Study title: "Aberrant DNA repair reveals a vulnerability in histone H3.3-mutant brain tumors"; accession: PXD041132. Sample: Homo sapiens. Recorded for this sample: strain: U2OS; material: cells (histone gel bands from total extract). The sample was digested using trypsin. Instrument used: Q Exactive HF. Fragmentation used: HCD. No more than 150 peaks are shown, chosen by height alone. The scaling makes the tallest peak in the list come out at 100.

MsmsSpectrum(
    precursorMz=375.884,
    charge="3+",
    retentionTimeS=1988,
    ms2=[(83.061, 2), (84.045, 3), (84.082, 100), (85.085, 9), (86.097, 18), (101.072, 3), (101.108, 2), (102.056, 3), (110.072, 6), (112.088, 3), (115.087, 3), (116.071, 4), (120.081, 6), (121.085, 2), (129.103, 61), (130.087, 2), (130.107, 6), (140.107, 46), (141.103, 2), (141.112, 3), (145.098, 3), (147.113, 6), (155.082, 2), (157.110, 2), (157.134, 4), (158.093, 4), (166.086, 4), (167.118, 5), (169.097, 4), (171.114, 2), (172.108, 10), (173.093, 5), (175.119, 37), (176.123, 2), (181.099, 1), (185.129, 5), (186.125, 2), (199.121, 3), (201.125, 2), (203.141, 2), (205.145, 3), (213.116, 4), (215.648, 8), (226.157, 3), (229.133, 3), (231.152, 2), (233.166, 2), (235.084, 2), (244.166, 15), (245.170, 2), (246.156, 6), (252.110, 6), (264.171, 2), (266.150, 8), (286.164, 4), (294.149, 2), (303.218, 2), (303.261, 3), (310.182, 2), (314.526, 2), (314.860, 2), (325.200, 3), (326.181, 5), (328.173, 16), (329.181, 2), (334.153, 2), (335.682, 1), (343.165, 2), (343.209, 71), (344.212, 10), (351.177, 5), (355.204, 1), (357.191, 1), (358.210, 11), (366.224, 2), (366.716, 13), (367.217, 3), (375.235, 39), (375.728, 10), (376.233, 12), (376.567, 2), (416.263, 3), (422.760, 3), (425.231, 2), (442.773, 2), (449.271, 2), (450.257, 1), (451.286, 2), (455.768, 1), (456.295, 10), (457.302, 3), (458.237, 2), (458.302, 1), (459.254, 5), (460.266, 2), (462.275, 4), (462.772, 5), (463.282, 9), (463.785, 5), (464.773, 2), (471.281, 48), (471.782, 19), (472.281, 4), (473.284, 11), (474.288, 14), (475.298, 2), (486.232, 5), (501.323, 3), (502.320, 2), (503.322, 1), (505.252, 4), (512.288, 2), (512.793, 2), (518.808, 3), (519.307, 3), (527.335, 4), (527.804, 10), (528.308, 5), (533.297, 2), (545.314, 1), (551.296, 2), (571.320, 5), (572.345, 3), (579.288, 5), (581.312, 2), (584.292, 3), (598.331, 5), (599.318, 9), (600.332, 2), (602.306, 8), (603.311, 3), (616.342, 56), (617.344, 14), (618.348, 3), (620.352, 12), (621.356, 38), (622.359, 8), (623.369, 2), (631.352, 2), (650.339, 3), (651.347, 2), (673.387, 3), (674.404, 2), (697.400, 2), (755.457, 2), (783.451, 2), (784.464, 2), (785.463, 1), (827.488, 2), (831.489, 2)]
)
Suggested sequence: AERELK(prop)PAR [90%]
Modified residues: propionylation on K6 | Elemental formula: C48H84N16O15 | Share of listed intensity explained: 23% | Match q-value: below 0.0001 | Protein match: ATP synthase F(1) complex subunit gamma, mitochondrial (ATP5F1C, P36542) | Position in protein: 59-67 | Neutral mass: 1124.630 Da
Peak annotations:
- Imm-E-H2O, 84.045
- Imm-L/I, 86.097
- Imm-E, 102.056
- Imm-R-NH3, 112.088
- y1-H2O, 157.110
- y1-NH3, 158.093
- y3++, 172.108
- a2, 173.093
- y1, 175.119
- y1 isotope, 176.123
- y2-NH3, 229.133
- y2, 246.156
- y4++, 264.171
- y3-H2O, 325.200
- y3-NH3, 326.181
- y3, 343.209
- y3 isotope, 344.212
- b3, 357.191
- a4, 458.237
- y7++, 463.282
- y7++ isotope, 463.785
- b4, 486.232
- y8-H2O++, 518.808
- y8-H2O++ isotope, 519.307
- y4, 527.335
- y8++, 527.804
- y8++ isotope, 528.308
- a5, 571.320
- b5-H2O, 581.312
- b5, 599.318